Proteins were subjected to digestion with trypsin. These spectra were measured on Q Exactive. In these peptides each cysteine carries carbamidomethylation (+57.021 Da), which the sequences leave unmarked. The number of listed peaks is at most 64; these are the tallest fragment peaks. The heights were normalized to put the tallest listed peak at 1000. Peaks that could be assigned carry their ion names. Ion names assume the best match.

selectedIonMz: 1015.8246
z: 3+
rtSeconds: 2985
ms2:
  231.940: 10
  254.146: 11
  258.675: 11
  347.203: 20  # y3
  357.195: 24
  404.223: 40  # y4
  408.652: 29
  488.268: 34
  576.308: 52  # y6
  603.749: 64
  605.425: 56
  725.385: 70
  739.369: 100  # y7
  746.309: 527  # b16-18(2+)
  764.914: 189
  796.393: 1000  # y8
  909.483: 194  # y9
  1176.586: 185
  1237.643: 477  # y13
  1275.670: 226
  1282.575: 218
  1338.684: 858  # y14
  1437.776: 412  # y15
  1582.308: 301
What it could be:
  DDEGHGTHTATTAAGSVVTGASLLGYATGTAR [90%]
PTMs: none; Formula: C126H201N39O49; Calculated monoisotopic mass: 3044.4435 Da; Precursor mass error: +2.8 ppm; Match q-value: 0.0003; Precursor neutral mass: 3044.452 Da; Order taken from the database: D1-V17, G20-L23, A27-T28, T30-R32